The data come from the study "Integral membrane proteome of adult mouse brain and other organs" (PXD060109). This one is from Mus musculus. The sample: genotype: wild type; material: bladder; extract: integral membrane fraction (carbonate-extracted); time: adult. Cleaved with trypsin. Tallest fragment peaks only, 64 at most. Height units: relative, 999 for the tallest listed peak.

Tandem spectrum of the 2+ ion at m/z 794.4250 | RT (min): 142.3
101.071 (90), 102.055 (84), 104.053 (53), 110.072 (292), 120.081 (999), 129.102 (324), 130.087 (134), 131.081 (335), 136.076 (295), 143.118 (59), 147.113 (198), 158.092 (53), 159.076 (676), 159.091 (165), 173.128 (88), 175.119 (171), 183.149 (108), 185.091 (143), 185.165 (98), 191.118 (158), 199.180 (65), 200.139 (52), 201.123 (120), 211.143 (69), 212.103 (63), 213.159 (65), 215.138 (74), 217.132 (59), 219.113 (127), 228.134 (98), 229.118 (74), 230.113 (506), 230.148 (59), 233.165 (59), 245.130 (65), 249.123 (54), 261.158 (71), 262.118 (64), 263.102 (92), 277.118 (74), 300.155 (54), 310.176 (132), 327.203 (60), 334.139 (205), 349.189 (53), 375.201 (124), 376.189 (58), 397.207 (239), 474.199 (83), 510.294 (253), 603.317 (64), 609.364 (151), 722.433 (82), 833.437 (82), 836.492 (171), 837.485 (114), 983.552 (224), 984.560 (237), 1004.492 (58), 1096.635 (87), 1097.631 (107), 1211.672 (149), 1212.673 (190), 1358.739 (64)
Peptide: SAAFDLFNLVLSYK - very strong, 99%
Modifications: none
Molecular formula: C76H114N16O21
Explained intensity: 77%
Bonds covered: 12 of 13
From protein: Protrudin (Zfyve27, Q3TXX3)
Location: 32-45
Protein's organism: Mus musculus
Order taken from the database: S1-A2
Explained peaks:
- 120.081: imm. F
- 129.102: y1-18
- 130.087: y1-17
- 131.081: a2
- 136.076: imm. Y
- 147.113: y1
- 159.076: b2
- 173.128: LS-28 internal
- 185.165: LV-28 internal
- 191.118: AF-28 internal
- 200.139: NL-28 internal
- 201.123: LS internal
- 212.103: b3-18
- 213.159: LV internal
- 219.113: AF internal
- 228.134: NL internal
- 229.118: DL internal
- 230.113: b3
- 233.165: LF-28 internal
- 261.158: LF internal
- 262.118: FN internal
- 263.102: FD internal
- 310.176: y2
- 327.203: NLV internal
- 334.139: AFD internal
- 375.201: LFN internal
- 376.189: FDL internal
- 397.207: y3
- 474.199: b5-18
- 510.294: y4
- 609.364: y5
- 722.433: y6
- 836.492: y7
- 983.552: y8
- 984.560: y8 M+1
- 1096.635: y9
- 1097.631: y9 M+1
- 1211.672: y10
- 1212.673: y10 M+1
- 1358.739: y11